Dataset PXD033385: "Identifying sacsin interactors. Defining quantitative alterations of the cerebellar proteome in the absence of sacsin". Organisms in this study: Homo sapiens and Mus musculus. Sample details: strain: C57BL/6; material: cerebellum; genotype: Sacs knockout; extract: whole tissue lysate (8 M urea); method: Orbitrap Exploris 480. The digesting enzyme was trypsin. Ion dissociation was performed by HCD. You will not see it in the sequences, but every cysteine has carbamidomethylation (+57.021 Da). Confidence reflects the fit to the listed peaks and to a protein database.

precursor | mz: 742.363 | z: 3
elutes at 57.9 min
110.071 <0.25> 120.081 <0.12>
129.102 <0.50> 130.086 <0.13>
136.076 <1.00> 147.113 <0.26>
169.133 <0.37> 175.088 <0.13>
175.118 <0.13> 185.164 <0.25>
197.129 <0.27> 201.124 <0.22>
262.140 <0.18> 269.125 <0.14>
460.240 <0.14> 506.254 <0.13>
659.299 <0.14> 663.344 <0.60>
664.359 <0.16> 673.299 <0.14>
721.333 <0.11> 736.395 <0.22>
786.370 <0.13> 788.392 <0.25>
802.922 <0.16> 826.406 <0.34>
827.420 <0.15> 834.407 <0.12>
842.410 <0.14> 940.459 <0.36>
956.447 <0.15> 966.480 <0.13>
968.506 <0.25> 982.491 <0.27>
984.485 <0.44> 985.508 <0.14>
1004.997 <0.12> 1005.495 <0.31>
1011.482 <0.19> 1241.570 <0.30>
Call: RLETYYNATEP[Oxidation]VISFYDK (50%); else something else (50%)
Neutral mass: 2224.067 Da
What each peak is:
110.071 <0.25> [unknown] 120.081 <0.12> [imm F]
129.102 <0.50> [y1-18] 130.086 <0.13> [y1-17]
136.076 <1.00> [imm Y] 147.113 <0.26> [y1]
169.133 <0.37> [unknown] 175.088 <0.13> [unknown]
175.118 <0.13> [unknown] 185.164 <0.25> [unknown]
197.129 <0.27> [unknown] 201.124 <0.22> [int IS]
262.140 <0.18> [y2] 269.125 <0.14> [unknown]
460.240 <0.14> [unknown] 506.254 <0.13> [b8^2+]
659.299 <0.14> [y5] 663.344 <0.60> [b5]
664.359 <0.16> [unknown] 673.299 <0.14> [unknown]
721.333 <0.11> [unknown] 736.395 <0.22> [unknown]
786.370 <0.13> [unknown] 788.392 <0.25> [unknown]
802.922 <0.16> [unknown] 826.406 <0.34> [b6]
827.420 <0.15> [b14^2+] 834.407 <0.12> [unknown]
842.410 <0.14> [unknown] 940.459 <0.36> [b7]
956.447 <0.15> [unknown] 966.480 <0.13> [y8-18]
968.506 <0.25> [unknown] 982.491 <0.27> [b16^2+]
984.485 <0.44> [y8] 985.508 <0.14> [unknown]
1004.997 <0.12> [unknown] 1005.495 <0.31> [unknown]
1011.482 <0.19> [b8] 1241.570 <0.30> [b10]